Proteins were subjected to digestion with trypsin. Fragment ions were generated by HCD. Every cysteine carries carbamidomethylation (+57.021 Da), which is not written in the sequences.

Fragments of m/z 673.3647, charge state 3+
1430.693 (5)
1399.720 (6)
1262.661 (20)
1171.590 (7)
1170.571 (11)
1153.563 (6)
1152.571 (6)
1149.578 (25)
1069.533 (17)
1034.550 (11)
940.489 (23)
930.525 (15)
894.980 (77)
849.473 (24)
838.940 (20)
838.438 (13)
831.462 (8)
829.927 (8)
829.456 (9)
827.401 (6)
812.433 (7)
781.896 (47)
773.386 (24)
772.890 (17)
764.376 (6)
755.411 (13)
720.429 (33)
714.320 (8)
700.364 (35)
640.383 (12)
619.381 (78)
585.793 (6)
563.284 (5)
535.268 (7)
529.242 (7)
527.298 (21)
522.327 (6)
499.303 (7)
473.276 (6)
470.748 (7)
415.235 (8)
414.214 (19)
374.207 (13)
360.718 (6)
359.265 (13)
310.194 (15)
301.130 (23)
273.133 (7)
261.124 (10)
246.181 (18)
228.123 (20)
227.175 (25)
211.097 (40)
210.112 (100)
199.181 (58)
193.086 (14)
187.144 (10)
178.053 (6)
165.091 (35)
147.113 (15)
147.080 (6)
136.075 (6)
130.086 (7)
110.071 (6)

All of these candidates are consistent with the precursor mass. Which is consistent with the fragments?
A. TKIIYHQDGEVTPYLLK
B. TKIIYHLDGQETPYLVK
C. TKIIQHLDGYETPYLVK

TKIIYHLDGQETPYLVK, listed as B.

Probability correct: 90%
Matched peaks:
y1 147.11
y2 246.18
y3 359.27
y4 522.33
y6 720.43
y6^2 360.72
y7 849.47
y9 1034.55
y10 1149.58
y11 1262.66
y13^2 781.90
y14^2 838.44
y15^2 894.98
b5 619.38
b5^2 310.19
b12 1399.72
b12^2 700.36
y1-17 130.09
y7-18 831.46
y13-18^2 772.89
y13-17^2 773.39
y14-17^2 829.93
int. II-28 199.18
int. II 227.18
int. PY 261.12
int. YH-28 273.13
int. YH 301.13
int. PYL 374.21
int. IYH 414.21
int. PYLV 473.28
int. IIYH 527.30
int. YHLD 529.24
imm. H 110.07
imm. Y 136.08
y14^2 13C 838.94